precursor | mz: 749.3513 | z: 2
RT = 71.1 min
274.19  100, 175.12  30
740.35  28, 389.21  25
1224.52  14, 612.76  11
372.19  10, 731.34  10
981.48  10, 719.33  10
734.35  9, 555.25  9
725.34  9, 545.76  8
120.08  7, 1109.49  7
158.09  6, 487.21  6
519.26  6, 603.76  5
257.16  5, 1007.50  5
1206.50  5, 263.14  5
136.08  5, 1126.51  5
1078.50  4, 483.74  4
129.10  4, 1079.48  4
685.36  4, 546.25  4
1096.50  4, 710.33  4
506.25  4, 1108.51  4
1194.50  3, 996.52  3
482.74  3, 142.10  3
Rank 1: FGQGSGPIVLDDVR + a calcium ion in place of two protons (+37.947 Da) (site open) - low
Fragment assignments: imm F = 120.08, y1-NH3 = 158.09, y1 = 175.12, y2-NH3 = 257.16, y2 = 274.19, y3-NH3 = 372.19, y3 = 389.21, y8++ = 482.74, y10-H2O++ = 545.76, y10-NH3++ = 546.25, precursor-H2O++ = 740.35, b11 = 1109.49, b12-H2O = 1206.50, b12 = 1224.52

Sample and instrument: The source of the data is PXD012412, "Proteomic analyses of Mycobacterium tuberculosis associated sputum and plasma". Species listed for the study: Mycobacterium tuberculosis and Homo sapiens. The sample: extract: FASP tryptic digest. Digestion enzyme: trypsin. MS instrument: Q Exactive | fragmentation: HCD.